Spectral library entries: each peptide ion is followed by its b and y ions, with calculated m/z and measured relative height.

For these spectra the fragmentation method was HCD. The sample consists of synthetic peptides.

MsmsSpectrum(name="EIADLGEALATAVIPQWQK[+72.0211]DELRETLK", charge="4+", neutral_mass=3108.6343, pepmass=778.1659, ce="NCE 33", peaks=[(147.113, 58, "y_1"), (243.134, 117, "b_2"), (361.245, 18, "y_3"), (542.282, 45, "b_5"), (581.641, 94, "y_13^3"), (599.304, 33, "b_6"), (619.335, 140, "y_14^3"), (728.346, 39, "b_7"), (759.402, 79, "y_11^2"), (799.383, 138, "b_8"), (823.431, 48, "y_12^2"), (871.957, 999, "y_13^2"), (888.515, 41, "y_7"), (912.467, 43, "b_9"), (928.499, 145, "y_14^2"), (978.033, 76, "y_15^2"), (1003.542, 49, "y_8"), (1013.552, 86, "y_16^2"), (1064.076, 113, "y_17^2"), (1099.594, 50, "y_18^2"), (1203.658, 67, "y_9"), (1331.717, 50, "y_10"), (1517.796, 88, "y_11"), (1742.907, 153, "y_13")])

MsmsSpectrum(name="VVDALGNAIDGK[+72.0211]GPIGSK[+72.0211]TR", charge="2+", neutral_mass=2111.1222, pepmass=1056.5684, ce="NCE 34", peaks=[(175.119, 115, "y_1"), (199.144, 119, "b_2"), (276.167, 97, "y_2"), (314.171, 348, "b_3"), (385.208, 271, "b_4"), (476.283, 96, "y_3"), (498.292, 65, "b_5"), (555.314, 26, "b_6"), (563.315, 104, "y_4"), (613.325, 14, "b_12^2"), (620.336, 530, "y_5"), (669.357, 41, "b_7"), (686.875, 9, "y_12^2"), (722.394, 32, "y_13^2"), (733.420, 25, "y_6"), (740.394, 198, "b_8"), (830.473, 337, "y_7"), (853.478, 20, "b_9"), (887.495, 967, "y_8"), (1025.526, 14, "b_11"), (1087.611, 128, "y_9"), (1144.632, 999, "y_10"), (1259.659, 974, "y_11"), (1282.664, 9, "b_13"), (1372.743, 571, "y_12"), (1443.780, 271, "y_13"), (1557.823, 175, "y_14"), (1614.845, 605, "y_15"), (1727.929, 66, "y_16"), (1798.966, 22, "y_17"), (1913.993, 29, "y_18")])

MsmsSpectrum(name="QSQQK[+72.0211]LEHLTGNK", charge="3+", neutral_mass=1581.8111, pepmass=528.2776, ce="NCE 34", peaks=[(147.113, 655, "y_1"), (216.098, 333, "b_2"), (261.156, 250, "y_2"), (318.177, 302, "y_3"), (335.188, 590, "y_6^2"), (344.156, 223, "b_3"), (399.709, 138, "y_7^2"), (419.225, 999, "y_4"), (456.251, 587, "y_8^2"), (532.309, 606, "y_5"), (556.309, 812, "y_9^2"), (669.368, 600, "y_6"), (798.410, 609, "y_7"), (911.495, 412, "y_8"), (1111.611, 176, "y_9")])

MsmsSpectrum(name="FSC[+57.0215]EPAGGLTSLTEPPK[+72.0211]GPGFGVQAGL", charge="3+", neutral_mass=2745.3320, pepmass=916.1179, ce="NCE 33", peaks=[(132.102, 298, "y_1"), (189.123, 436, "y_2"), (235.108, 91, "b_2"), (260.160, 217, "y_3"), (388.219, 152, "y_4"), (713.372, 50, "y_14^2"), (749.292, 86, "b_7"), (806.314, 80, "b_8"), (845.452, 167, "y_9"), (902.473, 166, "y_10"), (999.977, 188, "b_19^2"), (1102.589, 63, "y_11"), (1199.642, 129, "y_12"), (1296.695, 999, "y_13")])

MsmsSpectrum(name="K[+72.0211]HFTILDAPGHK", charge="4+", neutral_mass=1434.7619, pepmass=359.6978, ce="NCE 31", peaks=[(142.589, 8, "y_2^2"), (147.113, 156, "y_1"), (169.595, 20, "b_2^2"), (219.627, 504, "y_4^2"), (246.470, 62, "y_7^3"), (255.145, 271, "y_5^2"), (271.494, 7, "b_6^3"), (284.172, 213, "y_2"), (293.653, 105, "b_4^2"), (312.659, 153, "y_6^2"), (338.182, 579, "b_2"), (341.193, 490, "y_3"), (350.195, 31, "b_5^2"), (369.201, 258, "y_7^2"), (406.737, 49, "b_6^2"), (425.743, 43, "y_8^2"), (430.559, 6, "b_11^3"), (438.246, 999, "y_4"), (464.250, 30, "b_7^2"), (476.267, 21, "y_9^2"), (485.251, 292, "b_3"), (499.769, 6, "b_8^2"), (509.283, 310, "y_5"), (548.295, 9, "b_9^2"), (549.801, 14, "y_10^2"), (586.298, 586, "b_4"), (618.330, 6, "y_11^2"), (624.310, 410, "y_6"), (645.336, 6, "b_11^2"), (699.382, 410, "b_5"), (737.394, 112, "y_7"), (812.466, 60, "b_6"), (850.478, 7, "y_8"), (927.493, 100, "b_7"), (998.531, 5, "b_8")])

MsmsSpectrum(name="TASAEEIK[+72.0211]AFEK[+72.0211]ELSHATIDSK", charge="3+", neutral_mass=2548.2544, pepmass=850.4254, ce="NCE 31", peaks=[(147.113, 198, "y_1"), (173.092, 895, "b_2"), (175.090, 52, "y_3^2"), (234.145, 999, "y_2"), (260.124, 209, "b_3"), (331.161, 522, "b_4"), (349.172, 305, "y_3"), (460.204, 63, "b_5"), (462.256, 133, "y_4"), (486.261, 59, "y_9^2"), (487.245, 179, "b_9^2"), (563.304, 375, "y_5"), (589.246, 201, "b_6"), (625.301, 100, "b_11^2"), (634.341, 154, "y_6"), (650.841, 11, "y_11^2"), (715.362, 100, "y_12^2"), (725.359, 14, "b_12^2"), (788.896, 76, "y_13^2"), (824.415, 627, "y_14^2"), (858.432, 292, "y_8"), (924.473, 96, "y_15^2"), (971.516, 91, "y_9"), (973.484, 65, "b_9"), (1045.536, 119, "y_17^2"), (1110.057, 255, "y_18^2"), (1145.576, 39, "y_19^2"), (1158.566, 69, "b_20^2"), (1189.092, 15, "y_20^2"), (1300.674, 121, "y_11"), (1429.717, 210, "y_12"), (1576.785, 69, "y_13"), (1647.822, 23, "y_14"), (1847.938, 29, "y_15")])

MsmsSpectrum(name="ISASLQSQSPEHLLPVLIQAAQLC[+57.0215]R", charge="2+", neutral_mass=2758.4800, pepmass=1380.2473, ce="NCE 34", peaks=[(175.119, 142, "y_1"), (201.123, 83, "b_2"), (272.160, 33, "b_3"), (335.150, 50, "y_2"), (359.193, 75, "b_4"), (448.234, 53, "y_3"), (472.277, 51, "b_5"), (576.292, 41, "y_4"), (647.329, 87, "y_5"), (687.367, 37, "b_7"), (718.366, 80, "y_6"), (846.425, 162, "y_7"), (902.458, 53, "b_9"), (959.509, 99, "y_8"), (1072.593, 152, "y_9"), (1080.583, 38, "y_19^2"), (1128.553, 31, "b_11"), (1144.613, 30, "y_20^2"), (1244.671, 36, "y_22^2"), (1265.612, 197, "b_12"), (1268.714, 999, "y_11"), (1378.696, 205, "b_13"), (1381.798, 441, "y_12"), (1491.780, 178, "b_14"), (1494.882, 234, "y_13"), (1631.941, 116, "y_14"), (1858.037, 221, "y_16"), (1945.069, 38, "y_17")])

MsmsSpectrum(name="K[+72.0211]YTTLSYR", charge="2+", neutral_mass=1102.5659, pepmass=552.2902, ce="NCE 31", peaks=[(175.119, 163, "y_1"), (338.182, 44, "y_2"), (364.187, 212, "b_2"), (425.214, 169, "y_3"), (465.234, 141, "b_3"), (538.298, 106, "y_4"), (566.282, 1, "b_4"), (639.346, 287, "y_5"), (679.366, 5, "b_5"), (740.394, 999, "y_6"), (903.457, 373, "y_7"), (929.461, 5, "b_7")])